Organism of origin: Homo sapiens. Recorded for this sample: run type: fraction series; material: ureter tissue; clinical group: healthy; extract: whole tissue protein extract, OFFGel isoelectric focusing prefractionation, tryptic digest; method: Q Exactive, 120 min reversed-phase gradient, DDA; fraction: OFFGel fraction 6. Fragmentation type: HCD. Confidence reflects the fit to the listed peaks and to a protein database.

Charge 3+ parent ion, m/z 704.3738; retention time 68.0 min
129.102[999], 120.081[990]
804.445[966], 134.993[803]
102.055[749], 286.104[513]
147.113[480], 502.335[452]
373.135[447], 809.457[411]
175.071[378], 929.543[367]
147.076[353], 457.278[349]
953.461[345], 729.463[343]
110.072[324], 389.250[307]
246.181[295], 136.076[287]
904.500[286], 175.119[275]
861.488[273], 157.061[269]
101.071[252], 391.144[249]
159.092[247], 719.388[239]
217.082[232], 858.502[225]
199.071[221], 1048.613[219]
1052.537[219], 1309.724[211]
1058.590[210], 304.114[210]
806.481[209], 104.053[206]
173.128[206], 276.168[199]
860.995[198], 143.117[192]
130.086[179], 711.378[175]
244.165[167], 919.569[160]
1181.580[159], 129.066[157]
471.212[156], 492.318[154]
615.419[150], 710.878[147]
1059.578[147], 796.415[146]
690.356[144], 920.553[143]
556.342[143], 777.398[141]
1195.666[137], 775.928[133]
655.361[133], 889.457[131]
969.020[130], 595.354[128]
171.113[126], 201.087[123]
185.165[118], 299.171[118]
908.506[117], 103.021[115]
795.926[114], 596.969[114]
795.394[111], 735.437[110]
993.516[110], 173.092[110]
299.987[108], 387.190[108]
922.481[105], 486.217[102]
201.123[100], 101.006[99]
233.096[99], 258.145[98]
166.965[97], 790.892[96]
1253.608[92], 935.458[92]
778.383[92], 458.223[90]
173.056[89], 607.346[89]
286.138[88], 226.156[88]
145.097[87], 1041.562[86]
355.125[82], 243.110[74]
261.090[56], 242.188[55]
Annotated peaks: y1 +K = 147.113, y2 +V = 246.181, y3(2+) +V = 173.128, y4 +F = 492.318, y5 +D = 607.346, y6 +K = 735.437, y7 +A = 806.481, y8 +I = 919.569, y9 +E = 1048.613, y10 +F = 1195.666, y11 +N = 1309.724, y11(2+) = 655.361, y12(2+) +Q = 719.388, y13(2+) +L = 775.928, y14(2+) +G = 804.445, y15(2+) +I = 860.995, y16(2+) +S = 904.500, y17(2+) +E = 969.020, b2 +SS = 175.071, b3 +E = 304.114, b4 +S = 391.144, y1-18 = 129.102, y1-17 = 130.086, y12-17(2+) = 710.878, y14-17(2+) = 795.926, b2-18 = 157.061, b3-18 = 286.104, b4-18 = 373.135, b5-18 = 486.217, a2 = 147.076, int(SIG) = 258.145, int(GLQ) = 299.171, int(ESIG) = 387.190, Q immonium = 101.071, E immonium = 102.055, F immonium = 120.081, y12-17(2+) iso1 = 711.378
Call: SSESIGLQNFEIAKDFVVK
Match confidence: 0.99
Molecular formula: C95H151N23O31; Calculated mass: 2110.0946 Da; Protein match: Collagen alpha-1(VI) chain (COL6A1, P12109); Position in protein: 622-640; Observed mass: 2110.100 Da